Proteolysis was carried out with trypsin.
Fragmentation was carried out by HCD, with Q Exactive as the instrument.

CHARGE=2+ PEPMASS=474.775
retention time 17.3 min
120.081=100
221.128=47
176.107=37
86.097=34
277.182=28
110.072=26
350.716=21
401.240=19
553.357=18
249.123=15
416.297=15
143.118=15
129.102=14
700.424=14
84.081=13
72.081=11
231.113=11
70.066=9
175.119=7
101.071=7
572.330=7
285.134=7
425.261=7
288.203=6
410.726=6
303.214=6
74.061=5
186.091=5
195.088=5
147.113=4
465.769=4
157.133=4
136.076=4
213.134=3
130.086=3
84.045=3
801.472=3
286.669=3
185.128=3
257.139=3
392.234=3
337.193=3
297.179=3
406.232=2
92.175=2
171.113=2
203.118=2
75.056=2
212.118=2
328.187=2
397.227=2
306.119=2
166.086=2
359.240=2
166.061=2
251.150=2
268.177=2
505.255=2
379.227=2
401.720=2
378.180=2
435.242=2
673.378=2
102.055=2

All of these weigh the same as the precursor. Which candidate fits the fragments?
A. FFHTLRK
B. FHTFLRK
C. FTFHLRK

C, sequence FTFHLRK.

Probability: 99%
Fragment matches: F immonium = 120.081 | a2 = 221.128 | L/I immonium = 86.097 | y4 2+ = 277.182 | H immonium = 110.072 | y5 2+ = 350.716 | y6 2+ = 401.240 | y4 = 553.357 | b2 = 249.123 | y3 = 416.297 | y1-H2O = 129.102 | y5 = 700.424 | K-NH3 immonium = 84.081 | b2-H2O = 231.113 | int. FH = 285.134 | y2 = 303.214 | T immonium = 74.061 | y1 = 147.113 | precursor-H2O 2+ = 465.769 | y1-NH3 = 130.086 | y6 = 801.472 | int. FH-CO = 257.139 | y6-H2O 2+ = 392.234 | int. HL = 251.150 | b6 2+ = 401.720 | b3-H2O = 378.180